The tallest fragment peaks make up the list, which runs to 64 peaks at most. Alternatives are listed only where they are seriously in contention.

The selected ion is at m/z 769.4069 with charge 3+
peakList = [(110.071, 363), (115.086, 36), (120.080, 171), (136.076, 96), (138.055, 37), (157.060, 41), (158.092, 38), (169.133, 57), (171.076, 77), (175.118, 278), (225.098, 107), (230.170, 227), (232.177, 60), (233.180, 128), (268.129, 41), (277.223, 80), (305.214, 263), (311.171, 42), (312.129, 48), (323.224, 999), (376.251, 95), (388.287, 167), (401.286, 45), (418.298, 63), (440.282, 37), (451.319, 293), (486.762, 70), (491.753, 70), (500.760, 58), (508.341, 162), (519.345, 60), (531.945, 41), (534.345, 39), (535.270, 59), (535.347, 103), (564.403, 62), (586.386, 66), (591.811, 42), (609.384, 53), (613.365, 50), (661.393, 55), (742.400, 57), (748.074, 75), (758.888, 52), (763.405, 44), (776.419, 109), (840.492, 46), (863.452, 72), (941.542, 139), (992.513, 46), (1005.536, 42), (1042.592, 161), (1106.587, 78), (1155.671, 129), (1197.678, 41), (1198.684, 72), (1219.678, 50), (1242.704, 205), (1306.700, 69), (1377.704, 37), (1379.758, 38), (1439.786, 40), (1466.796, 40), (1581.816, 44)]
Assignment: NNK[+304.2071]DSHSLTTNIM[+15.9949]EILR [0.99]
Modifications: a TMTpro tag on K3 and oxidation on M13 | Molecular formula: C90[13C]7H165N27[15N]2O33S | Precursor mass error: -1.4 ppm | Matched intensity: 42% | Backbone bonds with an ion: 10 of 16 | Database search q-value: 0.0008 | Organism: Homo sapiens | Measured neutral mass: 2305.199 Da | Residues the ladder does not order: N1-K3, T10-N11, I12-E14
Interpreted peaks: 110.07 imm. H; 175.12 y(1); 305.21 intact tag; 1242.70 y(11)-CH4SO; 1042.59 y(9)-CH4SO; 941.54 y(8)-CH4SO; 1155.67 y(10)-CH4SO; 776.42 b(4); 1106.59 y(9); 748.07 prec-CH4SO^3; 863.45 b(5); 491.75 b(6)-H2O^2; 1306.70 y(11); 535.27 b(7)-H2O^2; 500.76 b(6)^2; 661.39 b(3); 758.89 b(11)^2; 1219.68 y(10); 613.37 y(5)-CH4SO; 312.13 internal-SHS; 840.49 y(7)-CH4SO; 401.29 y(3); 1581.82 y(14)-CH4SO; 763.41 prec-H2O^3; 1005.54 y(8); 591.81 b(8)-H2O^2; 1466.80 y(13)-CH4SO; 158.09 y(1)-NH3; 1379.76 y(12)-CH4SO

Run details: Taxon: Homo sapiens. The peptides come from proteins digested with trypsin. MS/MS on Orbitrap Exploris 480, fragmentation by HCD.